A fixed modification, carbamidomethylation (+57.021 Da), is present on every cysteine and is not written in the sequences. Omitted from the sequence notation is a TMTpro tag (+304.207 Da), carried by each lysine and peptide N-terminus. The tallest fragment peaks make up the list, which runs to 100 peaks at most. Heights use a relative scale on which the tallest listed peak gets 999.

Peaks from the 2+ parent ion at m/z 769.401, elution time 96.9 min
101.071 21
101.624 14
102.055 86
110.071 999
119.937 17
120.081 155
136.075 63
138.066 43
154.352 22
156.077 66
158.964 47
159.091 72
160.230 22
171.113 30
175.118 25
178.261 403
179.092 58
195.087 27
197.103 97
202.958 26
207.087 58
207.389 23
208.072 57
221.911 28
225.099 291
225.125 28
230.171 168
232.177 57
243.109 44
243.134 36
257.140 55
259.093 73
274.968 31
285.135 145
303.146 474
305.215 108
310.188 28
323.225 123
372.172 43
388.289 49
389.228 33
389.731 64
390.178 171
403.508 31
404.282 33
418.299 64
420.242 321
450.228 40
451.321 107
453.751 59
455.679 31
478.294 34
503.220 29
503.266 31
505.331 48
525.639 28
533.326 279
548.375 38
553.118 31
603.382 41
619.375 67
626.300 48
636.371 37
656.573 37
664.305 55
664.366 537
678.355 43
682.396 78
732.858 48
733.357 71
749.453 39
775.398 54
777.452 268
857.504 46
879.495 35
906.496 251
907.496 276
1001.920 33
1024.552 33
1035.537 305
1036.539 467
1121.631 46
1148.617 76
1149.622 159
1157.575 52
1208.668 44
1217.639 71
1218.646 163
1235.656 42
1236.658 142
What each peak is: {"y2": 303.146, "y3": 390.178, "y4": 503.266, "b1": 420.242, "b2": 533.326, "b3": 664.366, "b4": 777.452, "b5": 906.496, "b6": 1035.537, "b7": 1148.617, "b8": 1235.656, "y2-H2O": 285.135, "b8-H2O": 1217.639, "a2": 505.331, "a3": 636.371, "a4": 749.453, "int. SH-CO": 197.103, "int. SH-H2O": 207.087, "int. SH": 225.099, "int. IE-H2O": 225.125, "int. IE": 243.134, "int. EE": 259.093, "int. MIEE": 503.220, "immonium E": 102.055, "immonium H": 110.071, "immonium F": 120.081, "cleaved tag": 305.215, "b5+i": 907.496}
Match: DIMIEELSHF
Chance of being right: 99%
Also possible: none
Modifications: only the fixed ones | Molecular formula: C63[13C]7H109N13[15N]2O21S | Cleavages seen: 8 of 9 | Order taken from the database: H9-F10

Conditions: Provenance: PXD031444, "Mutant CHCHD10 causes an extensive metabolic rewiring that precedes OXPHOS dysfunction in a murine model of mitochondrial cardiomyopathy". Biological source: Mus musculus. For digestion, trypsin was used. Spectra were acquired by HCD fragmentation; the instrument was Orbitrap Fusion Lumos.